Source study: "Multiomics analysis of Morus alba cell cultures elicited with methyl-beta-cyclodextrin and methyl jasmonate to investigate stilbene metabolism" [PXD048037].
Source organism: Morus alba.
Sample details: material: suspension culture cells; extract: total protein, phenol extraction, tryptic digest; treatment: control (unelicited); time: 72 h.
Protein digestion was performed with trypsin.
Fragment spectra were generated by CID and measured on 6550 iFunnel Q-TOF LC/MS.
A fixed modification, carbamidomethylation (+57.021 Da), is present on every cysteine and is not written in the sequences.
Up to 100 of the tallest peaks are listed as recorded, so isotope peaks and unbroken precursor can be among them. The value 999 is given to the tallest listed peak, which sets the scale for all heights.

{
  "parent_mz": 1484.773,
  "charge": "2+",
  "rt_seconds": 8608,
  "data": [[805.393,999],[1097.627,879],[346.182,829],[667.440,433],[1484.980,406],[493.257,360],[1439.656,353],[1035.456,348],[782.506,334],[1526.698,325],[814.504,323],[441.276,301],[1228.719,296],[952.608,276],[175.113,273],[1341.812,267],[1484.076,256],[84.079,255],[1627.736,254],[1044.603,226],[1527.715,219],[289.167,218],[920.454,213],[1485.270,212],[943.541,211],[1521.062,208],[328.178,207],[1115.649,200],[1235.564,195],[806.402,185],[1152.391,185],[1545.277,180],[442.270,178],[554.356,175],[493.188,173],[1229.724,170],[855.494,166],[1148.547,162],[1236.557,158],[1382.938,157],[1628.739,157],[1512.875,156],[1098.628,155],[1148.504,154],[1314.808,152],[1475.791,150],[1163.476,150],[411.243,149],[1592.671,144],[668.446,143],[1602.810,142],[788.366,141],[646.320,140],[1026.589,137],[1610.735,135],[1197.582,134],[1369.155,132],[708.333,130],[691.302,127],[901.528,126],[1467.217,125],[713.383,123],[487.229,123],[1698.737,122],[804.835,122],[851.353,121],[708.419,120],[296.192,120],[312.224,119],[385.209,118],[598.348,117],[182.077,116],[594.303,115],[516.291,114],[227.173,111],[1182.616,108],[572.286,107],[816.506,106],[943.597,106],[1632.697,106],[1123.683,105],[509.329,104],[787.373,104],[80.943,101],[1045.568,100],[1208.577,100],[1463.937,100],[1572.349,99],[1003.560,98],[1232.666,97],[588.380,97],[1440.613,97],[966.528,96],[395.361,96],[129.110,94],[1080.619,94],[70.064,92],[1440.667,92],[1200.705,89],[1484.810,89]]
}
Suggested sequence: DLVLLLFETALLTSGFSLDDPNTFGNR
Assignment confidence: almost certain
Modified residues: none
Chemical formula: C135H210N32O43
Monoisotopic mass: 2967.5230 Da
Share of listed intensity explained: 51%
Bond coverage: 20 of 26
Source protein: Heat shock cognate protein 80 (L484_020213, W9RXY8)
Protein positions: 632-658
Observed mass: 2967.531 Da
Order taken from the database: D1-L4, G15-F16, N26-R27
Ion assignments: 70.064 = imm. P, 289.167 = y2, 346.182 = y3, 441.276 = b4, 493.257 = y4, 554.356 = b5, 594.303 = y5, 667.440 = b6, 668.446 = b6 iso1, 691.302 = y6-NH3, 708.333 = y6, 787.373 = y7-H2O, 788.366 = y7-NH3, 805.393 = y7, 806.402 = y7 iso1, 814.504 = b7, 943.541 = b8, 1026.589 = b9-H2O, 1035.456 = y9, 1044.603 = b9, 1097.627 = b10-H2O, 1098.628 = b10-H2O iso1, 1115.649 = b10, 1148.547 = y10, 1228.719 = b11, 1229.724 = b11 iso1, 1235.564 = y11, 1236.557 = y11 iso1, 1341.812 = b12, 1439.656 = y13, 1440.667 = y13 iso1, 1475.791 = prec-H2O²⁺, 1526.698 = y14, 1610.735 = y15-NH3, 1627.736 = y15, 1628.739 = y15 iso1